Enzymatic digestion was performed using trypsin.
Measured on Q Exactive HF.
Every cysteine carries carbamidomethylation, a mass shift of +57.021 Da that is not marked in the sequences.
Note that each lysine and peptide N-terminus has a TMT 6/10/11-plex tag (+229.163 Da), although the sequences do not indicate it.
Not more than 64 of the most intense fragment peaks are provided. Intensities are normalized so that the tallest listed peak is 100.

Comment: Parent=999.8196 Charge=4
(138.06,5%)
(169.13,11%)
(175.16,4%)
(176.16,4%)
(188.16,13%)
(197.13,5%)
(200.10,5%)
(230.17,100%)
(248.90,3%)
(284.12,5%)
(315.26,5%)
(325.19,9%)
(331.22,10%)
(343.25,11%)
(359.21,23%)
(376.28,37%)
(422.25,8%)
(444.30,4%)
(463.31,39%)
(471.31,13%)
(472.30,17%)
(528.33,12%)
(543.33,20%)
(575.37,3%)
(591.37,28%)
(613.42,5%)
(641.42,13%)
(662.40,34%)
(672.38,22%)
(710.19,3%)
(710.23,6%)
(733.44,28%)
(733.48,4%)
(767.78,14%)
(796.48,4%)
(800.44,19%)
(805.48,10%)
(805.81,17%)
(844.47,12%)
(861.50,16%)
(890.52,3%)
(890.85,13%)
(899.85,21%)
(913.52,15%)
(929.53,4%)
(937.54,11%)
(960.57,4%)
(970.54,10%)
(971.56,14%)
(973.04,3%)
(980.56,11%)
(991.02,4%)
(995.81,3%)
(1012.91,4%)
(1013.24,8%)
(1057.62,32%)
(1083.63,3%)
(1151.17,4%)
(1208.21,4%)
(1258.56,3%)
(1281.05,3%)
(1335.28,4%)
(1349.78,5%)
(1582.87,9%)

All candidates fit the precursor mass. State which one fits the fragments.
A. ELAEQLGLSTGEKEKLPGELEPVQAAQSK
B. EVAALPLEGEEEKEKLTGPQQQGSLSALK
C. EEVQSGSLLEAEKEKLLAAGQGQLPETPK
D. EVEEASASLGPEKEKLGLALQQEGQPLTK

A, namely ELAEQLGLSTGEKEKLPGELEPVQAAQSK.

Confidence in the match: near certain, 99%
Annotated peaks:
int(PV-CO)	169.13
int(PV)	197.13
int(QA)	200.10
whole tag	230.17
int(PGE)	284.12
int(PVQ)	325.19
a1	331.22
b1	359.21
y1	376.28
y6-H2O²⁺	422.25
a2	444.30
y2	463.31
b2	472.30
b3	543.33
y3	591.37
y4	662.40
b4	672.38
y5	733.44
b15³⁺	767.78
b5	800.44
b16³⁺	805.48
b16³⁺ 13C	805.81
y6-NH3	844.47
y6	861.50
b19³⁺	899.85
b6	913.52
b20³⁺	937.54
y7	960.57
b7	970.54
b21³⁺	980.56
b22³⁺	1012.91
b22³⁺ 13C	1013.24
y8	1057.62
b8	1083.63
b15²⁺	1151.17
y13	1582.87